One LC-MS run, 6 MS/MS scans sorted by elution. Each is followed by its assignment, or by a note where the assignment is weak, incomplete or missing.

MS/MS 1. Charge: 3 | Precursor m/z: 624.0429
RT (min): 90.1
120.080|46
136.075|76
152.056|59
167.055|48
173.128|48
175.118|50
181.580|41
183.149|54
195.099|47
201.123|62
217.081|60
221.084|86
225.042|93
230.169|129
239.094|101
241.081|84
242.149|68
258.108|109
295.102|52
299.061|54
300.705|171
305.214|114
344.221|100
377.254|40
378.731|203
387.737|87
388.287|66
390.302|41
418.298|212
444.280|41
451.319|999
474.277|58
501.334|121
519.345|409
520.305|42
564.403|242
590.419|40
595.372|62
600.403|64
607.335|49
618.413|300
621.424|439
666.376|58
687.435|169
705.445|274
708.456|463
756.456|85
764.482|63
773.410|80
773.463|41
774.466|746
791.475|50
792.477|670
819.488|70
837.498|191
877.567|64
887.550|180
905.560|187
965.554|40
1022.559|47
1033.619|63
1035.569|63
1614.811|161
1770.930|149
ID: [TMTpro]-LTVSSLQESGLK[TMTpro] [almost certain, 99%]
What each peak is:
120.080|46 ?
136.075|76 ?
152.056|59 ?
167.055|48 ?
173.128|48 internal-TV-CO
175.118|50 ?
181.580|41 ?
183.149|54 ?
195.099|47 ?
201.123|62 internal-TV
217.081|60 internal-ES
221.084|86 ?
225.042|93 ?
230.169|129 ?
239.094|101 ?
241.081|84 ?
242.149|68 internal-LQ
258.108|109 internal-QE
295.102|52 ?
299.061|54 ?
300.705|171 ?
305.214|114 tag ion
344.221|100 ?
377.254|40 ?
378.731|203 ?
387.737|87 ?
388.287|66 ?
390.302|41 a(1)
418.298|212 b(1)
444.280|41 ?
451.319|999 y(1)
474.277|58 y(6)-H2O++
501.334|121 b(2)-H2O
519.345|409 b(2)
520.305|42 ?
564.403|242 y(2)
590.419|40 a(3)
595.372|62 ?
600.403|64 b(3)-H2O
607.335|49 ?
618.413|300 b(3)
621.424|439 y(3)
666.376|58 ?
687.435|169 b(4)-H2O
705.445|274 b(4)
708.456|463 y(4)
756.456|85 ?
764.482|63 a(5)
773.410|80 ?
773.463|41 ?
774.466|746 b(5)-H2O
791.475|50 ?
792.477|670 b(5)
819.488|70 y(5)-H2O
837.498|191 y(5)
877.567|64 a(6)
887.550|180 b(6)-H2O
905.560|187 b(6)
965.554|40 y(6)
1022.559|47 ?
1033.619|63 b(7)
1035.569|63 ?
1614.811|161 ?
1770.930|149 ?

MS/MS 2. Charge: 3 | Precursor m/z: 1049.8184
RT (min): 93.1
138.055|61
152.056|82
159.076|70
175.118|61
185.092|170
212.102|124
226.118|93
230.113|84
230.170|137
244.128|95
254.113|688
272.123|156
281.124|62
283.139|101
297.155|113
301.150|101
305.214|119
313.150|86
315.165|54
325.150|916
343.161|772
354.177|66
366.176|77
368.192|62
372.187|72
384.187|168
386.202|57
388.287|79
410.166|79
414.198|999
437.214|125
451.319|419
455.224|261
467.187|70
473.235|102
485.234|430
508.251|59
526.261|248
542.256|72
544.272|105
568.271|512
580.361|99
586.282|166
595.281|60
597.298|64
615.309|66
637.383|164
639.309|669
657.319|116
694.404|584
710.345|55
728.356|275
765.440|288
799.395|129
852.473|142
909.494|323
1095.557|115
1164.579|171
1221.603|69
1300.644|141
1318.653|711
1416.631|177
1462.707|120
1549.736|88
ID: [Acetyl]-AASAAATAAASAATAASAASGSPGS[Phospho]GEGSAGGEK[TMTpro] [almost certain, 98%]
What each peak is:
138.055|61 ?
152.056|82 ?
159.076|70 internal-AS
175.118|61 ?
185.092|170 b(2)
212.102|124 internal-ASA-H2O
226.118|93 ?
230.113|84 internal-ASA
230.170|137 ?
244.128|95 a(3)
254.113|688 b(3)-H2O
272.123|156 b(3)
281.124|62 ?
283.139|101 ?
297.155|113 ?
301.150|101 internal-ASAA
305.214|119 tag ion
313.150|86 ?
315.165|54 a(4)
325.150|916 b(4)-H2O
343.161|772 b(4)
354.177|66 ?
366.176|77 ?
368.192|62 ?
372.187|72 ?
384.187|168 ?
386.202|57 a(5)
388.287|79 ?
410.166|79 ?
414.198|999 b(5)
437.214|125 ?
451.319|419 y(1)
455.224|261 ?
467.187|70 ?
473.235|102 ?
485.234|430 b(6)
508.251|59 ?
526.261|248 ?
542.256|72 ?
544.272|105 ?
568.271|512 b(7)-H2O
580.361|99 y(2)
586.282|166 b(7)
595.281|60 ?
597.298|64 ?
615.309|66 ?
637.383|164 y(3)
639.309|669 b(8)-H2O
657.319|116 b(8)
694.404|584 y(4)
710.345|55 b(9)-H2O
728.356|275 b(9)
765.440|288 y(5)
799.395|129 b(10)
852.473|142 y(6)
909.494|323 y(7)
1095.557|115 y(9)
1164.579|171 y(10)-H3PO4
1221.603|69 y(11)-H3PO4
1300.644|141 ?
1318.653|711 y(12)-H3PO4
1416.631|177 y(12)
1462.707|120 y(14)-H3PO4
1549.736|88 y(15)-H3PO4

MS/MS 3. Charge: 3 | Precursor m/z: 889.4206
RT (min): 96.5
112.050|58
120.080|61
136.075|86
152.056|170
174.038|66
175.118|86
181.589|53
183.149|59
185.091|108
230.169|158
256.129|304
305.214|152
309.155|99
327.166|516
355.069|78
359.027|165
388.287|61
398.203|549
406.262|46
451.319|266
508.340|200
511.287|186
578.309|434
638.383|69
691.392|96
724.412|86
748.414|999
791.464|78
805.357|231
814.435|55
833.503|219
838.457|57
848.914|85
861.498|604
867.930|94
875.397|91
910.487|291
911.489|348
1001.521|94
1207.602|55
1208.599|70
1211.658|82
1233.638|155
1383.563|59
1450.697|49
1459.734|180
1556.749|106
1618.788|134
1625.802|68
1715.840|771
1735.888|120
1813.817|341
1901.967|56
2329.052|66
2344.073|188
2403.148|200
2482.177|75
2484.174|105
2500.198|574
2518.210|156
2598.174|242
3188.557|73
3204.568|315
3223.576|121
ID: [Acetyl]-AAAAALSGAGAPPAGGGAGGGGS[Phospho]PPGGWAVAR [highly likely, 85%]
What each peak is:
112.050|58 ?
120.080|61 ?
136.075|86 ?
152.056|170 ?
174.038|66 ?
175.118|86 y(1)
181.589|53 ?
183.149|59 ?
185.091|108 b(2)
230.169|158 ?
256.129|304 b(3)
305.214|152 ?
309.155|99 b(4)-H2O
327.166|516 b(4)
355.069|78 ?
359.027|165 ?
388.287|61 ?
398.203|549 b(5)
406.262|46 ?
451.319|266 ?
508.340|200 ?
511.287|186 b(6)
578.309|434 ?
638.383|69 ?
691.392|96 ?
724.412|86 ?
748.414|999 ?
791.464|78 ?
805.357|231 ?
814.435|55 ?
833.503|219 ?
838.457|57 ?
848.914|85 ?
861.498|604 ?
867.930|94 ?
875.397|91 ?
910.487|291 y(9)
911.489|348 ?
1001.521|94 ?
1207.602|55 y(14)-H3PO4
1208.599|70 y(14)-H3PO4 M+1
1211.658|82 ?
1233.638|155 ?
1383.563|59 ?
1450.697|49 ?
1459.734|180 ?
1556.749|106 ?
1618.788|134 ?
1625.802|68 ?
1715.840|771 ?
1735.888|120 ?
1813.817|341 ?
1901.967|56 ?
2329.052|66 ?
2344.073|188 ?
2403.148|200 ?
2482.177|75 y(30)
2484.174|105 ?
2500.198|574 ?
2518.210|156 ?
2598.174|242 ?
3188.557|73 ?
3204.568|315 ?
3223.576|121 ?

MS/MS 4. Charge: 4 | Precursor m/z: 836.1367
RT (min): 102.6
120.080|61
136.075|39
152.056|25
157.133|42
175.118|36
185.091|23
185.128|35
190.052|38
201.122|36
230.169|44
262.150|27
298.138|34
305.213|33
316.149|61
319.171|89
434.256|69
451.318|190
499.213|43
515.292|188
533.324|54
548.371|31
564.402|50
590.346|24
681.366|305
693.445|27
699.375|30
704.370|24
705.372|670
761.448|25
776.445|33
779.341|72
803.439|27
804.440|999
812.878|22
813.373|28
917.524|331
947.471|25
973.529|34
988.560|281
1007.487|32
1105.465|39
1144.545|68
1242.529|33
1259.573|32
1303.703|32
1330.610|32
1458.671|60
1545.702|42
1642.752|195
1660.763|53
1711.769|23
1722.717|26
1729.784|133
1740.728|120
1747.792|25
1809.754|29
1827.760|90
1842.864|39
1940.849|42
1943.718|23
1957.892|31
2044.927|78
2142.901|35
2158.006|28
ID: [TMTpro]-EVGDVIALSDISPSGAADHS[Phospho]QEPS[Phospho]PVGSR [more likely than not, 80%]; else [TMTpro]-EVGDVIALSDIS[Phospho]PSGAADHSQEPS[Phospho]PVGSR [less likely, 15%]
Positional isomers that this scan does not fully resolve.
What each peak is for the leading candidate:
120.080|61 ?
136.075|39 ?
152.056|25 ?
157.133|42 internal-IA-CO
175.118|36 y(1)
185.091|23 internal-SP
185.128|35 internal-IA
190.052|38 ?
201.122|36 internal-LS
230.169|44 ?
262.150|27 y(2)
298.138|34 internal-LSD-H2O
305.213|33 tag ion
316.149|61 internal-LSD
319.171|89 y(3)
434.256|69 b(1)
451.318|190 ?
499.213|43 internal-PSGAAD
515.292|188 y(5)
533.324|54 b(2)
548.371|31 ?
564.402|50 ?
590.346|24 b(3)
681.366|305 y(7)-H3PO4
693.445|27 ?
699.375|30 ?
704.370|24 ?
705.372|670 b(4)
761.448|25 ?
776.445|33 a(5)
779.341|72 y(7)
803.439|27 ?
804.440|999 b(5)
812.878|22 ?
813.373|28 ?
917.524|331 b(6)
947.471|25 ?
973.529|34 ?
988.560|281 b(7)
1007.487|32 ?
1105.465|39 y(10)-H3PO4
1144.545|68 b(20)-H2O++
1242.529|33 y(11)-H3PO4
1259.573|32 ?
1303.703|32 b(10)
1330.610|32 b(23)++
1458.671|60 ?
1545.702|42 ?
1642.752|195 ?
1660.763|53 ?
1711.769|23 ?
1722.717|26 ?
1729.784|133 ?
1740.728|120 y(17)-H3PO4
1747.792|25 ?
1809.754|29 ?
1827.760|90 y(18)-H3PO4
1842.864|39 ?
1940.849|42 y(19)-H3PO4
1943.718|23 ?
1957.892|31 ?
2044.927|78 ?
2142.901|35 y(21)-H3PO4
2158.006|28 ?

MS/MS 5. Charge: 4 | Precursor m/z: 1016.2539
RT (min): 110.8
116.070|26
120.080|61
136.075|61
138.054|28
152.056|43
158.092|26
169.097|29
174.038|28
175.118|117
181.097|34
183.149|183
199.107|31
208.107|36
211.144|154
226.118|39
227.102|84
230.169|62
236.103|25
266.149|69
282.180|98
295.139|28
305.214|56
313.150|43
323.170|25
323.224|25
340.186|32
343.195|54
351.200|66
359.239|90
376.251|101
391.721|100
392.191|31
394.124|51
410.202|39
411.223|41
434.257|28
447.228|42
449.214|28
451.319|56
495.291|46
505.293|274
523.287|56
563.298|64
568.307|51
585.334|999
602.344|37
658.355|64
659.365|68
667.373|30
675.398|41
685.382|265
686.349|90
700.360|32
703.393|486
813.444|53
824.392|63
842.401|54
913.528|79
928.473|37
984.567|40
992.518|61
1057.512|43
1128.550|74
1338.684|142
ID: [TMTpro]-AEPTPLASS[Phospho]APPAGSLYSSPVNSSAPLAEDIDPELAR [less likely, 20%]; else [TMTpro]-AEPTPLASSAPPAGSLYSS[Phospho]PVNSSAPLAEDIDPELAR [less likely, 15%]; else [TMTpro]-AEPTPLAS[Phospho]SAPPAGSLYSSPVNSSAPLAEDIDPELAR [less likely, 15%]; else [TMTpro]-AEPTPLASSAPPAGS[Phospho]LYSSPVNSSAPLAEDIDPELAR [less likely, 10%]
Positional isomers that this scan does not fully resolve.
What each peak is for the leading candidate:
116.070|26 ?
120.080|61 ?
136.075|61 imm Y
138.054|28 ?
152.056|43 ?
158.092|26 y(1)-NH3
169.097|29 internal-AP
174.038|28 ?
175.118|117 y(1)
181.097|34 internal-PT-H2O
183.149|183 internal-PL-CO
199.107|31 internal-PT
208.107|36 ?
211.144|154 internal-PL
226.118|39 internal-PAG
227.102|84 internal-EP
230.169|62 ?
236.103|25 ?
266.149|69 internal-APP
282.180|98 internal-PLA
295.139|28 ?
305.214|56 tag ion
313.150|43 internal-PAGS
323.170|25 internal-PPAG
323.224|25 ?
340.186|32 internal-PEL
343.195|54 ?
351.200|66 ?
359.239|90 y(3)
376.251|101 b(1)
391.721|100 ?
392.191|31 ?
394.124|51 ?
410.202|39 internal-PPAGS
411.223|41 internal-PLAE
434.257|28 ?
447.228|42 ?
449.214|28 ?
451.319|56 ?
495.291|46 ?
505.293|274 b(2)
523.287|56 internal-PPAGSL
563.298|64 ?
568.307|51 y(5)-NH3
585.334|999 y(5)
602.344|37 b(3)
658.355|64 ?
659.365|68 ?
667.373|30 ?
675.398|41 a(4)
685.382|265 b(4)-H2O
686.349|90 ?
700.360|32 y(6)
703.393|486 b(4)
813.444|53 y(7)
824.392|63 ?
842.401|54 ?
913.528|79 b(6)
928.473|37 y(8)
984.567|40 b(7)
992.518|61 ?
1057.512|43 y(9)
1128.550|74 y(10)
1338.684|142 y(12)

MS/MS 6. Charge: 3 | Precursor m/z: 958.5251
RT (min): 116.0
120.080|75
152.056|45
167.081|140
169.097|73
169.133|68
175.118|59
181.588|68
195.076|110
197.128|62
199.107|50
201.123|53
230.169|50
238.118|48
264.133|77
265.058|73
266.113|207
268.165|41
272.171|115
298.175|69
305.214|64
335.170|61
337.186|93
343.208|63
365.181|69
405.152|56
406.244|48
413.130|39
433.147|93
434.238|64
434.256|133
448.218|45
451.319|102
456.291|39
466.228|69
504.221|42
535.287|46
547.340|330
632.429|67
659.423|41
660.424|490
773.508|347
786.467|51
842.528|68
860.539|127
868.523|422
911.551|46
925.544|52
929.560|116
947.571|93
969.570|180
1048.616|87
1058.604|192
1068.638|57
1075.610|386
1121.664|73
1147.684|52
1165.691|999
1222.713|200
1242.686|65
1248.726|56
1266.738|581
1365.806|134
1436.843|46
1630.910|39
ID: [TMTpro]-ELILSSEPS[Phospho]PAVTPVTPTTLIAPR [highly likely, 95%]; else [TMTpro]-ELILSS[Phospho]EPSPAVTPVTPTTLIAPR [less likely, 5%]
Positional isomers that this scan does not fully resolve.
What each peak is for the leading candidate:
120.080|75 ?
152.056|45 ?
167.081|140 ?
169.097|73 internal-PA
169.133|68 internal-PV-CO
175.118|59 y(1)
181.588|68 ?
195.076|110 ?
197.128|62 internal-PV
199.107|50 internal-TP
201.123|53 internal-LS
230.169|50 ?
238.118|48 ?
264.133|77 ?
265.058|73 internal-PS[Phospho]
266.113|207 ?
268.165|41 internal-PAV
272.171|115 y(2)
298.175|69 internal-VTP
305.214|64 tag ion
335.170|61 ?
337.186|93 ?
343.208|63 y(3)
365.181|69 ?
405.152|56 ?
406.244|48 ?
413.130|39 ?
433.147|93 internal-PS[Phospho]PA
434.238|64 ?
434.256|133 b(1)
448.218|45 ?
451.319|102 ?
456.291|39 y(4)
466.228|69 ?
504.221|42 ?
535.287|46 ?
547.340|330 b(2)
632.429|67 a(3)
659.423|41 ?
660.424|490 b(3)
773.508|347 b(4)
786.467|51 ?
842.528|68 b(5)-H2O
860.539|127 b(5)
868.523|422 y(8)
911.551|46 ?
925.544|52 ?
929.560|116 b(6)-H2O
947.571|93 b(6)
969.570|180 y(9)
1048.616|87 ?
1058.604|192 b(7)-H2O
1068.638|57 y(10)
1075.610|386 ?
1121.664|73 ?
1147.684|52 y(11)-H2O
1165.691|999 y(11)
1222.713|200 ?
1242.686|65 b(9)-H3PO4
1248.726|56 y(12)-H2O
1266.738|581 y(12)
1365.806|134 y(13)
1436.843|46 y(14)
1630.910|39 ?

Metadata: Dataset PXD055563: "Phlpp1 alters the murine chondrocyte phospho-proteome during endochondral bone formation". The sample analysed here came from Mus musculus. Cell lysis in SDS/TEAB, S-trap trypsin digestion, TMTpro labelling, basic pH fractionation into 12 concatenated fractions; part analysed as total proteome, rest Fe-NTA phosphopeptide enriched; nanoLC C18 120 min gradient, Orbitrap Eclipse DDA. Digestion protease: trypsin.